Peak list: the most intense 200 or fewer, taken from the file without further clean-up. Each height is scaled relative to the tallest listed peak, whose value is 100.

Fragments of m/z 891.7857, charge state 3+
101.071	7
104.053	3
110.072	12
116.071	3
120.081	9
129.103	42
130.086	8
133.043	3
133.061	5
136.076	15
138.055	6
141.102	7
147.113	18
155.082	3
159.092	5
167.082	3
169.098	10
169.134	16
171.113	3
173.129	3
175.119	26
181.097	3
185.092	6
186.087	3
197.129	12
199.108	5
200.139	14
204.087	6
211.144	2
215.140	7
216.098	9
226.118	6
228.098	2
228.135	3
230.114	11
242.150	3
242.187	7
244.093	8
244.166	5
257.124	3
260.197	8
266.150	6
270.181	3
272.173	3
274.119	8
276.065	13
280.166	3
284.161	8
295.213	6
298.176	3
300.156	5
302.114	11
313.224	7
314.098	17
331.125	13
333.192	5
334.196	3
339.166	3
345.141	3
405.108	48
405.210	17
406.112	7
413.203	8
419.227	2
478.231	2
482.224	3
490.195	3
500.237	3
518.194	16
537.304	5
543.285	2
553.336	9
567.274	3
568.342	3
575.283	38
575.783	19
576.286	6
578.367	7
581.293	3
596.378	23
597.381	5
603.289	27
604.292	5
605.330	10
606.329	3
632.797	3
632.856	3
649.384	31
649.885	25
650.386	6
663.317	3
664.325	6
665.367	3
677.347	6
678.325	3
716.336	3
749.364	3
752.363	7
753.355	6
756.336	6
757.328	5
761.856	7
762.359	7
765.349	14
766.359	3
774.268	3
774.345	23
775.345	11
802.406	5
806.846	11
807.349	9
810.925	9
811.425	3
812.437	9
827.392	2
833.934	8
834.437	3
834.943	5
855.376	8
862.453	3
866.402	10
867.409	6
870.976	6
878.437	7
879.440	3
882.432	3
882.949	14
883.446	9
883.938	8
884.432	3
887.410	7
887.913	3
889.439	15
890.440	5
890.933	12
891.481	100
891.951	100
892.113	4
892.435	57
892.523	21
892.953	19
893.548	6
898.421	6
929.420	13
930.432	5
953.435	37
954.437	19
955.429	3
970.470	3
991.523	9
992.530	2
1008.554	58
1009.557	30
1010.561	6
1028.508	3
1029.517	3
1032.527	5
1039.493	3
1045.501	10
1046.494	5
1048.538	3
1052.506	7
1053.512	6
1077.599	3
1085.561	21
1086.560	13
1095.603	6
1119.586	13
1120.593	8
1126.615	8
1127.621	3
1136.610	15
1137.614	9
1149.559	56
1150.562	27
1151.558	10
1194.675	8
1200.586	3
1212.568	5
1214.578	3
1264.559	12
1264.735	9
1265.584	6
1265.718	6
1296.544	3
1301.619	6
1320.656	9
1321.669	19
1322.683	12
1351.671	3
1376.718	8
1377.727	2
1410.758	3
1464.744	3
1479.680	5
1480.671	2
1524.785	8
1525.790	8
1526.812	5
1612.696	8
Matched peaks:
175.119  y1
405.210  y3
605.330  y5
752.363  y6
866.402  y7
953.435  y8
1052.506  y9
1149.559  y10
575.283  y10++
632.797  y11++
1479.680  y13
1039.493  y19++
200.139  b2
313.224  b3
596.378  b6
893.548  b9
1095.603  b11
1194.675  b12
1524.785  b15
802.406  y7-CH4SO
889.439  y8-CH4SO
1085.561  y10-CH4SO
543.285  y10-CH4SO++
1200.586  y11-CH4SO
295.213  b3-H2O
197.129  b4-NH3++
578.367  b6-H2O
1077.599  b11-H2O
266.150  PSV-H2O internal
280.166  LPS-H2O internal
284.161  PSV internal
298.176  LPS internal
331.125  SQD internal
413.203  PTVD internal
500.237  PTVDS internal
101.071  imm(Q)
104.053  imm(M)
575.783  y10++ isotope
576.286  y10++ 2nd isotope
597.381  b6 isotope
606.329  y5 isotope
867.409  y7 isotope
890.440  y8-CH4SO isotope
954.437  y8 isotope
1053.512  y9 isotope
1086.560  y10-CH4SO isotope
1150.562  y10 isotope
1151.558  y10 2nd isotope
1480.671  y13 isotope
1525.790  b15 isotope
Best candidate: AKLPSVPTVDSVSQDPVSNM(ox)SITER - very high, 99%
PTMs: oxidation on M20
Elemental formula: C112H189N31O42S
Calculated mass: 2672.3327 Da
Matched intensity: 28%
Bond coverage: 15 of 24
From protein: Lipopolysaccharide-responsive and beige-like anchor protein (LRBA, P50851)
Residues: 1775-1799
Organism: Homo sapiens
Observed mass: 2672.335 Da
Residues the ladder does not order: A1-K2, P4-V6, P7-V9, D10-S11, S13-Q14, S21-I22, T23-E24

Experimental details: Species sampled: Homo sapiens. Sample details: material: bladder tissue; method: LC-MS/MS, Q Exactive HF. The peptide ions were fragmented by HCD.